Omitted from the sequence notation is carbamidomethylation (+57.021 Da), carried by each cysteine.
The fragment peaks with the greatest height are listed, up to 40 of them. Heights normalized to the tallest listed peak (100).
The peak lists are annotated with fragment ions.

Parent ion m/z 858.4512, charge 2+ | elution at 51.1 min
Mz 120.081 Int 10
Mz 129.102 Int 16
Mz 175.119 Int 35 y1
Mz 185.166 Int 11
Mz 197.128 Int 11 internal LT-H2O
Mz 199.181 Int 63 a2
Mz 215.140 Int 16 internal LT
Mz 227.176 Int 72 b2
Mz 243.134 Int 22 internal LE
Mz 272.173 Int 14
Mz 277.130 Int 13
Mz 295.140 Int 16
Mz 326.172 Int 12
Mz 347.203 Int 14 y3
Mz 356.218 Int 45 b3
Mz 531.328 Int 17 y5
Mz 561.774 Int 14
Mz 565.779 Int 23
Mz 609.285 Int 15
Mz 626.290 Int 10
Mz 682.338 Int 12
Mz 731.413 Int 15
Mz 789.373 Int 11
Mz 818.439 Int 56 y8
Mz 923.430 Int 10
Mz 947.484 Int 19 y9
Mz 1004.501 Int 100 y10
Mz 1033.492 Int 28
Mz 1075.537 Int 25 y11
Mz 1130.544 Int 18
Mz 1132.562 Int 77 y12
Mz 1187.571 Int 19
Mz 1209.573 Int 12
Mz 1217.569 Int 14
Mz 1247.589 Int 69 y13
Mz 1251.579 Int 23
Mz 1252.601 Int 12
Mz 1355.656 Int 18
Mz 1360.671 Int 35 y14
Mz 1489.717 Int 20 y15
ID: LLELDGAGESAEALTAR (90%)
Modified residues: none; Formula: C72H122N20O28; Calculated monoisotopic mass: 1714.8737 Da; Precursor mass error: +8.2 ppm; Share of listed intensity explained: 67%; Bond coverage: 11 of 16; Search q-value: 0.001; Order taken from the database: S10-E12, A13-L14, T15-A16

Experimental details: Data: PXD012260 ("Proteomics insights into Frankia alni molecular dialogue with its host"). Sample organism: Frankia alni ACN14a. The sample: strain: ACN14a. Digestion of the proteins employed trypsin. Mass spectrometer used: Q Exactive.